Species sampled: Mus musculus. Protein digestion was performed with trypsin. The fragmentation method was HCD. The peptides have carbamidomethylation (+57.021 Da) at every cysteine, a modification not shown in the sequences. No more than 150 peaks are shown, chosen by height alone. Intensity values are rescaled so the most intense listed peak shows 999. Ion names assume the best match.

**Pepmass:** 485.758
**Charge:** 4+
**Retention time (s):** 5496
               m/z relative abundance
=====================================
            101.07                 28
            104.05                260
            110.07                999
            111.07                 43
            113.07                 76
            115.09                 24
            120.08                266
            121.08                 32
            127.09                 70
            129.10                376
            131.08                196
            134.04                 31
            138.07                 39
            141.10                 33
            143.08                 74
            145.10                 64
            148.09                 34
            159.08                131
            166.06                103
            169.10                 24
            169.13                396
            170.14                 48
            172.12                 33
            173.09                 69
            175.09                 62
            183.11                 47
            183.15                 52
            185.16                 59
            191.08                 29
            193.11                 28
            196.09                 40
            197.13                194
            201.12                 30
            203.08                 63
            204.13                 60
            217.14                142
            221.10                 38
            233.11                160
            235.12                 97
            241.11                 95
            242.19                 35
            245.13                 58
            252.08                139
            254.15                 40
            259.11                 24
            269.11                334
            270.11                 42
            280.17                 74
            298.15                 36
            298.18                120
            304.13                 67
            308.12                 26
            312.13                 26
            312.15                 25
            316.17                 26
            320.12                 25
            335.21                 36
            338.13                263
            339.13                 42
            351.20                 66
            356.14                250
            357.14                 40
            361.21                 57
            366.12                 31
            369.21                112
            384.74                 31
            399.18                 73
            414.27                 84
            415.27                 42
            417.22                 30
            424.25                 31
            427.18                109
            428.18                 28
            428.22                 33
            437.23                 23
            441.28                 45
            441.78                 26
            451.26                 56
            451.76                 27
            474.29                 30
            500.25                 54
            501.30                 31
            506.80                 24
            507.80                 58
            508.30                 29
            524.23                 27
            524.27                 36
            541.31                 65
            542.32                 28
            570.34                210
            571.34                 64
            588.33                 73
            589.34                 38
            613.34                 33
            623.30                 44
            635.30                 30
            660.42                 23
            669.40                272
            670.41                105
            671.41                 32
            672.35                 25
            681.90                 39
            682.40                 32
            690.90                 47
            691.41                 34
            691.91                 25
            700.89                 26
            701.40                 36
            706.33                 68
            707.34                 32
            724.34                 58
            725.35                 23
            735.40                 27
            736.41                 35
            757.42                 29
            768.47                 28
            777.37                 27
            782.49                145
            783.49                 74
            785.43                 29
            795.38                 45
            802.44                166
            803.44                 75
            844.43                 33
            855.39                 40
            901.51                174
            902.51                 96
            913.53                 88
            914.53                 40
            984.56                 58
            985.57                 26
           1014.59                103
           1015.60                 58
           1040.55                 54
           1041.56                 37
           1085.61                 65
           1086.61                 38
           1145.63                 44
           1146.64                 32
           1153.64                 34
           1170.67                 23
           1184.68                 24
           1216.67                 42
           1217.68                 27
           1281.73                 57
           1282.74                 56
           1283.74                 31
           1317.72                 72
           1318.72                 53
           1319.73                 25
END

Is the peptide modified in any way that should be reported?
No reportable modification.

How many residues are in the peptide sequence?
A total of 18 residues.

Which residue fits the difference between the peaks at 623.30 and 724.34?
For a gap of 101.04, the match is threonine (T), with residue mass 101.05.

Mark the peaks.
y1: 134.04
y2: 233.11
y3: 361.21
y4: 474.29
y7: 802.44
y8: 901.51
y8++: 451.26
y9: 1014.59
y9++: 507.80
y10: 1145.63
y11: 1216.67
y12: 1317.72
y14++: 757.42
b2: 159.08
b4: 427.18
b5: 524.23
b6: 623.30
b6++: 312.15
b7: 724.34
b8: 795.38
b7-H2O: 706.33
b8-H2O: 777.37
a2: 131.08
a4: 399.18
PVT-H2O internal: 280.17
PVT internal: 298.18
TAM internal: 304.13
SMH-H2O internal: 338.13
SMH internal: 356.14
PVTA internal: 369.21
TAML internal: 417.22
VGRD internal: 428.22
PVTAM internal: 500.25
PVTAML internal: 613.34
imm M: 104.05
imm H: 110.07
imm H isotope: 111.07
SMH-H2O internal isotope: 339.13
SMH internal isotope: 357.14
b4 isotope: 428.18
y8++ isotope: 451.76
y9++ isotope: 508.30
b7-H2O isotope: 707.34
b7 isotope: 725.35
y7 isotope: 803.44
y8 isotope: 902.51
y9 isotope: 1015.60
y10 isotope: 1146.64
y11 isotope: 1217.68
y12 isotope: 1318.72
y12 2nd isotope: 1319.73

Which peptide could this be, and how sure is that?
ASMHPVTAMLVGRDLKVD
Confidence: very high, 99%
Alternatives: -

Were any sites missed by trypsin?
2 skipped, after R13 and K16.

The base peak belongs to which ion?
The annotation at m/z 110.07 is imm H, which stands for the immonium ion of histidine.

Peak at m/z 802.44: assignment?
m/z 802.44, ion y7, the last 7 residues (GRDLKVD), charge 1+.

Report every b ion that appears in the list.
b2, b4, b5, b6, b7 and b8.